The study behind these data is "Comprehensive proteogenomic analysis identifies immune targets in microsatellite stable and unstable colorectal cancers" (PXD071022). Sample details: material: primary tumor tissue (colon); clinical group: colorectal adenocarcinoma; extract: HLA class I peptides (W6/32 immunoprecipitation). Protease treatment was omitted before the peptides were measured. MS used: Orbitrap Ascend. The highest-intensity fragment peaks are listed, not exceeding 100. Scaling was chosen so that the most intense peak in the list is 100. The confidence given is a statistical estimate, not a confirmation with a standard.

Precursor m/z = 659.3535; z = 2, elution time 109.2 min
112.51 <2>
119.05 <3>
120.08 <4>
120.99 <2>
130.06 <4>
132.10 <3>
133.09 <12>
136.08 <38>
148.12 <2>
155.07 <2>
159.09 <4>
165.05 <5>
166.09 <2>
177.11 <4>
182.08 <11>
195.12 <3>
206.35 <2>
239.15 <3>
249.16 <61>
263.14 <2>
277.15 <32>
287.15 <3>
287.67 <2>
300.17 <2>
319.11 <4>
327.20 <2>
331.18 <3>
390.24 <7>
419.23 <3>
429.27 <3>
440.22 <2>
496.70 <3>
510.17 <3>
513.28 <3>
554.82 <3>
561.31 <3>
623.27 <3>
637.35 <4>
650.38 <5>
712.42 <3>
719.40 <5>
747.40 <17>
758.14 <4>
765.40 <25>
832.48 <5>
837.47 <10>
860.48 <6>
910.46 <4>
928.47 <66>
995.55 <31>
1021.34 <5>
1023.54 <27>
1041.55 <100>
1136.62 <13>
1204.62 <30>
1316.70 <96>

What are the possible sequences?
1) IYLYQRWIY, probability 0.99

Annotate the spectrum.
136.08 imm Y | 159.09 imm W | 182.08 y1 | 249.16 a2 | 277.15 b2 | 300.17 int(WI) | 390.24 b3 | 440.22 int(YLY) | 561.31 int(LYQR) | 637.35 y4 | 765.40 y5 | 837.47 b6 | 928.47 y6 | 1023.54 b7 | 1041.55 y7 | 1136.62 b8 | 1204.62 y8